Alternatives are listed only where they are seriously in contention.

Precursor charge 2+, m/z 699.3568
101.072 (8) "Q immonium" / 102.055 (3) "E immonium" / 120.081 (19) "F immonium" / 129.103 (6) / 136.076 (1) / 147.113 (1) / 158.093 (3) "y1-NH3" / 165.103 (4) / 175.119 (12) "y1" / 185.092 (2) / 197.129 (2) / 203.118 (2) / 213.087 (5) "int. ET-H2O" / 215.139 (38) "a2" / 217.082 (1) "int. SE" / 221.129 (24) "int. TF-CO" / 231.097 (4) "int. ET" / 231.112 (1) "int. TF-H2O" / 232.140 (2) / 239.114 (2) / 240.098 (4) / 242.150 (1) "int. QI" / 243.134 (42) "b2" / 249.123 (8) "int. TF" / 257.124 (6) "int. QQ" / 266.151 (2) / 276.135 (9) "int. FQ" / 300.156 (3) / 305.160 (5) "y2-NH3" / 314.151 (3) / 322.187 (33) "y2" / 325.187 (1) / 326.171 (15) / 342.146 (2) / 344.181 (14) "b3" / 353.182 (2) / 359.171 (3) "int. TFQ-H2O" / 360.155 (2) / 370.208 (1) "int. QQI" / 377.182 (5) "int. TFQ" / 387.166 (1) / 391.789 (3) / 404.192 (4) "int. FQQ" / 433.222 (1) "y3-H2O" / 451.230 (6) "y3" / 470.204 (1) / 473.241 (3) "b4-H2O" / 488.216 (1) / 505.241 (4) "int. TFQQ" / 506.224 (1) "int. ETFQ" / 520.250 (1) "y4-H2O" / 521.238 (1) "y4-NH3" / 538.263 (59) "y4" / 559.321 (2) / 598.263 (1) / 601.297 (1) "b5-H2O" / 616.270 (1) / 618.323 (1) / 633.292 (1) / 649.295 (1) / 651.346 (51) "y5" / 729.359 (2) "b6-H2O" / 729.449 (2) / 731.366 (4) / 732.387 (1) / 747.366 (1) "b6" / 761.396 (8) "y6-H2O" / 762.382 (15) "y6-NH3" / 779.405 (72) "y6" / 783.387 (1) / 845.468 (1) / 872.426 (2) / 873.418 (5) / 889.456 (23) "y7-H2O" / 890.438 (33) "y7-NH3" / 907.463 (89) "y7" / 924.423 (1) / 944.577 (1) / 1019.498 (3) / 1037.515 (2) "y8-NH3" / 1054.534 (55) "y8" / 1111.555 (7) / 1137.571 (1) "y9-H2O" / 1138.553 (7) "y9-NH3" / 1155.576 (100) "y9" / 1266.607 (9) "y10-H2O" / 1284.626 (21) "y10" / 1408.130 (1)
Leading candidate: IETFQQISEFR (prob. 99%)
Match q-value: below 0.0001
Order not fixed by the main ion series: none

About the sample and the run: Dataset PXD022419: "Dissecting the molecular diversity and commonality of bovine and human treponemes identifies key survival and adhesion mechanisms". Experimental condition: organism: Treponema phagedenis; material: cell pellet. Proteins were digested with trypsin. Acquisition was done on Q Exactive.